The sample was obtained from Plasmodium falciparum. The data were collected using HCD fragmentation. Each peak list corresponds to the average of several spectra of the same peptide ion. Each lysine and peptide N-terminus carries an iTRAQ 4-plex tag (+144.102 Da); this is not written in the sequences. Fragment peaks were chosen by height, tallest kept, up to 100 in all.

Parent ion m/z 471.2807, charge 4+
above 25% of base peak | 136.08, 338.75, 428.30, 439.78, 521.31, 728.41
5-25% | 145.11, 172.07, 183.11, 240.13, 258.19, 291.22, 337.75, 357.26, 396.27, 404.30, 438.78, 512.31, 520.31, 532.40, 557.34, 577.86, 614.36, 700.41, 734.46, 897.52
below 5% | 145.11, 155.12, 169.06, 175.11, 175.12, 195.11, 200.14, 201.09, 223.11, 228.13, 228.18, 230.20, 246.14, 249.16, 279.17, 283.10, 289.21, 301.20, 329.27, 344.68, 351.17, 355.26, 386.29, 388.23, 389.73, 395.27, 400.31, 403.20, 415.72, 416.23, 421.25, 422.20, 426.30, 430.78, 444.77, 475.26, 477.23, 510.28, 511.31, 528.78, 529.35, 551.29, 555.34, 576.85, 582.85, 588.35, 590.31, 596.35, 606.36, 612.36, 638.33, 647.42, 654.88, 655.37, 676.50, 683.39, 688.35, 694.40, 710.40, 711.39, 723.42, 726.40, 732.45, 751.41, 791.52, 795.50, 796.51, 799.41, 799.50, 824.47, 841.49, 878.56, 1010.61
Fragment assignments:
- 291.22: y1
- 404.30: y2
- 676.50: y3
- 338.75: y3^2+
- 791.52: y4
- 396.27: y4^2+
- 878.56: y5
- 439.78: y5^2+
- 521.31: y6^2+
- 577.86: y7^2+
- 258.19: b1
- 357.26: b2
- 428.30: b3
- 557.34: b4
- 614.36: b5
- 728.41: b6
- 841.49: b7
- 386.29: y2-H2O
- 430.78: y5-H2O^2+
- 512.31: y6-H2O^2+
- 654.88: y9-NH3^2+
- 596.35: b5-H2O
- 710.40: b6-H2O
- 711.39: b6-NH3
- 824.47: b7-NH3
- 230.20: a1
- 329.27: a2
- 400.31: a3
- 529.35: a4
- 700.41: a6
- 172.07: int(GN)
- 200.14: int(NL-CO)
- 201.09: int(AE)
- 228.13: int(NL)
- 388.23: int(DK)
- 475.26: int(SDK)
- 588.35: int(SDKI)
- 638.33: int(YSDK)
- 136.08: imm. Y
- 145.11: tag ion
- 655.37: y9-NH3^2+ isotope
Top hit: LVAEGNLYSDKIK (firm)
Modifications: only the fixed ones
Molecular formula: C77[13C]9H144N19[15N]3O24
Order taken from the database: none